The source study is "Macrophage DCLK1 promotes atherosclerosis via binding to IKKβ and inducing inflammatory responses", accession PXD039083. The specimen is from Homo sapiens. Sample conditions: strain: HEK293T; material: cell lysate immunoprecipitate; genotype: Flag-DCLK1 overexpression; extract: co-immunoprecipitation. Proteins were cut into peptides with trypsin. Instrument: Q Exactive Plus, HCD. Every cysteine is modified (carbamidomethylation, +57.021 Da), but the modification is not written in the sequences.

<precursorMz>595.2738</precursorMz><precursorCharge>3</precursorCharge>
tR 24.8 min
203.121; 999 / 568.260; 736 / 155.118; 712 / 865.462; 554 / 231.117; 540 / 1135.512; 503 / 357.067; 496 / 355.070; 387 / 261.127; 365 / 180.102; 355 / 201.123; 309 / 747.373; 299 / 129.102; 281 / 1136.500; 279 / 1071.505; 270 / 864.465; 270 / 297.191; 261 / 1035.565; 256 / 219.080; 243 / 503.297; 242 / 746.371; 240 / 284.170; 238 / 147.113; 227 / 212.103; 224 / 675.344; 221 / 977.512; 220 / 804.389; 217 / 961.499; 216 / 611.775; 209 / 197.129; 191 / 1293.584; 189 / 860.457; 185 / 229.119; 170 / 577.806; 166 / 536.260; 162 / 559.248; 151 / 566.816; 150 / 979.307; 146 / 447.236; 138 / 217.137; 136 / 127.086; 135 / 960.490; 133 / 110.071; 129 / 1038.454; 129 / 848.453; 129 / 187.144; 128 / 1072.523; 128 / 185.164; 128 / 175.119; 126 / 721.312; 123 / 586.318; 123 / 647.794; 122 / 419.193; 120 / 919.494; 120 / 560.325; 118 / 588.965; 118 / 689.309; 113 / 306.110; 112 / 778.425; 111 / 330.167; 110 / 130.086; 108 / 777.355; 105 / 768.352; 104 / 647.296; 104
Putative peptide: VMLM(ox)ASPSM(ox)EDLYHK
Estimated probability: 99%
Mods: oxidation on M4 and oxidation on M9; Elemental formula: C76H122N18O25S3; Mass error: +0.3 ppm; Backbone bonds with an ion: 11 of 14; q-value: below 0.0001; Protein match: Cell division cycle and apoptosis regulator protein 1 (CCAR1, Q8IX12); Location: 449-463; Species: Homo sapiens
Annotation: immonium H 110.071 | y1-H2O 129.102 | y1-NH3 130.086 | y1 147.113 | a2 203.121 | b2 231.117 | y2 284.170 | internal-M(ox)AS 306.110 | y3 447.236 | y9-CH4SO(2+) 536.260 | y9-H2O(2+) 559.248 | y4 560.325 | y9(2+) 568.260 | y10(2+) 611.775 | y11(2+) 647.296 | y11(2+) 13C 647.794 | y5 675.344 | b7 746.371 | y13-H2O(2+) 768.352 | y13(2+) 777.355 | y6 804.389 | y8 1038.454 | y9 1135.512 | y11 1293.584